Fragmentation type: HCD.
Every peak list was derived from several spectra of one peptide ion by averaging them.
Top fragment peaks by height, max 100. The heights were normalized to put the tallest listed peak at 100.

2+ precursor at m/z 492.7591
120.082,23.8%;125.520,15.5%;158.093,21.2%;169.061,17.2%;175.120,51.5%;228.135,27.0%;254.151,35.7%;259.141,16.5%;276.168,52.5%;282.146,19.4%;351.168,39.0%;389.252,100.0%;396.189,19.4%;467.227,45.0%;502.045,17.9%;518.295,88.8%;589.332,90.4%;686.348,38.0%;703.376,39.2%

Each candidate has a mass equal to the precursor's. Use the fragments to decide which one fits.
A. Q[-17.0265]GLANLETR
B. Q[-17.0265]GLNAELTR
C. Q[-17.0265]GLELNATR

It's B: Q[-17.0265]GLNAELTR.

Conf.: 99%
Assigned peaks:
mz,ion
389.252,y3+
589.332,y5+
518.295,y4+
276.168,y2+
175.120,y1+
467.227,b5+
703.376,y6+
686.348,y6-NH3+
254.151,a3+
228.135,internal LN
158.093,y1-NH3+
396.189,b4+
282.146,b3+
169.061,b2+
259.141,y2-NH3+